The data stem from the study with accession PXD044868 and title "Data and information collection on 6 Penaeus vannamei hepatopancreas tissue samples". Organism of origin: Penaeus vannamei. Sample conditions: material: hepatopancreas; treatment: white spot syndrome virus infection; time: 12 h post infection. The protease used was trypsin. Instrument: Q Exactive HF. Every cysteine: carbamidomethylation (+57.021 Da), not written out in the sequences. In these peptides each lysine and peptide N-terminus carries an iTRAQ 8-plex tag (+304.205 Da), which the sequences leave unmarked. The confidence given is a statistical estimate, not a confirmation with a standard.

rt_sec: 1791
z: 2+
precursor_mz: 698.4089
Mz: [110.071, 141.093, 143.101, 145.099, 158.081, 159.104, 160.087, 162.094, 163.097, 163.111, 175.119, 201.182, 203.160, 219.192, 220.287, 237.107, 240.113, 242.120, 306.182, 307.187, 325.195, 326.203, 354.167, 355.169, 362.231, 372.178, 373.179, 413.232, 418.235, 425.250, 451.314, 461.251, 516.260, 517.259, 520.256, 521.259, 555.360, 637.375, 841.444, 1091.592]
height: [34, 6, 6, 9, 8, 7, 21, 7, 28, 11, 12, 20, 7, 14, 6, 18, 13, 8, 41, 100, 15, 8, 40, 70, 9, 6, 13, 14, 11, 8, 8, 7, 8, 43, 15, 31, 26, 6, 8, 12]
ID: GHAVGDIPGIR (prob. 0.90)
Calculated monoisotopic mass: 1394.7937 Da
Explained intensity: 13%
Bonds covered: 3 of 10
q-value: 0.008
From protein: Small ribosomal subunit protein uS12 (C7M84_022711, A0A3R7MJ77)
Protein positions: 138-148
Organism: Penaeus vannamei
Residues the ladder does not order: H2-D6, I7-I10
Peak labels:
  110.071 immonium H
  555.360 y5
  175.119 y1
  362.231 b1
  841.444 b6
  425.250 y4-NH3